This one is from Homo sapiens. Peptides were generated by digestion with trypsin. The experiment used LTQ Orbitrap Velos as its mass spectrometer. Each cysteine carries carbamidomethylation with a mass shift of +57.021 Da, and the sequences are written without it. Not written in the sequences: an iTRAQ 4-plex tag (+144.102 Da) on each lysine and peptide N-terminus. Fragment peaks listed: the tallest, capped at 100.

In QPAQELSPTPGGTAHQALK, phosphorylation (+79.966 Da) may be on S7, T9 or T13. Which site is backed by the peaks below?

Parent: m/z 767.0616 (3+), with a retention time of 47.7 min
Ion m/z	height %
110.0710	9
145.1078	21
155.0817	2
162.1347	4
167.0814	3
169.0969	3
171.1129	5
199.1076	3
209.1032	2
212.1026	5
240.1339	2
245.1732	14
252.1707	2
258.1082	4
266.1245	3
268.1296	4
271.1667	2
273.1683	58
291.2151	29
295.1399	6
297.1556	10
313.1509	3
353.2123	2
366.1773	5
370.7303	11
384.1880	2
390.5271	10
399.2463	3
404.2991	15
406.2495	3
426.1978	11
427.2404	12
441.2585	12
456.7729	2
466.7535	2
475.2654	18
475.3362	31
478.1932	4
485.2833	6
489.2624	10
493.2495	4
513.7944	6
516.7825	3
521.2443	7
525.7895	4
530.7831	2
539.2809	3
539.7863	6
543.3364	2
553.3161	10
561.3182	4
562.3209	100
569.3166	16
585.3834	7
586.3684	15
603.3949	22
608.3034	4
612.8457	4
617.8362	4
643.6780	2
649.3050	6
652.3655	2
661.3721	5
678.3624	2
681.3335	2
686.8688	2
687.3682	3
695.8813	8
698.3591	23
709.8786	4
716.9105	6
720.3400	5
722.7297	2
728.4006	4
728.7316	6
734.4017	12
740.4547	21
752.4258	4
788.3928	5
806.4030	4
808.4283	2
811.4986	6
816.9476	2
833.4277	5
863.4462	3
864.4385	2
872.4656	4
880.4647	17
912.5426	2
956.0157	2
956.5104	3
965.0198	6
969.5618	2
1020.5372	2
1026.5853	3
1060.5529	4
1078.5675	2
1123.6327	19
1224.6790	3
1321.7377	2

Site assignment: S7 (QPAQELS(+79.97)PTPGGTAHQALK). Supporting ion data: y11++ at 612.8457, y12++ at 661.3721 and y11 at 1224.6790. Fit: S7, not T9. With the modification on S7 there is a fit to y9++ at 513.7944, y10++ at 562.3209 and y10 at 1123.6327; with it on T13 there is not.

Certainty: near certain
Marked peaks:
  562.3209 y10++
  273.1683 b1
  475.3362 y3
  291.2151 y1
  698.3591 b5
  603.3949 y4
  740.4547 y5
  145.1078 cleaved tag
  1123.6327 y10
  880.4647 b7-H3PO4
  569.3166 b4
  404.2991 y2
  586.3684 y4-NH3
  245.1732 a1
  441.2585 b3
  734.4017 p-H3PO4+++
  370.7303 y5++
  426.1978 internal PAQE
  297.1556 internal PAQ
  553.3161 y10-H2O++
  110.0710 imm H
  695.8813 y13-H3PO4++
  521.2443 internal PGGTAH
  585.3834 y4-H2O
  965.0198 y18-H3PO4++
  513.7944 y9++
  485.2833 y8++
  811.4986 y6
  661.3721 y12++
  171.1129 internal PT-CO
  212.1026 internal PGG
  752.4258 y14-H3PO4++
  612.8457 y11++
  258.1082 internal QE
  313.1509 internal TPGG
  539.2809 internal PAQEL
  1026.5853 y9
  199.1076 internal PT
  406.2495 y6++
  1224.6790 y11
  169.0969 internal PA
  266.1245 internal HQ
  969.5618 y8
  209.1032 internal AH
  155.0817 internal PG
  456.7729 y7++
  384.1880 internal PGGTA
  681.3335 b5-NH3
  1321.7377 y12
  1078.5675 b9-H3PO4
  816.9476 y15-H3PO4++
  652.3655 y12-H2O++
  912.5426 y7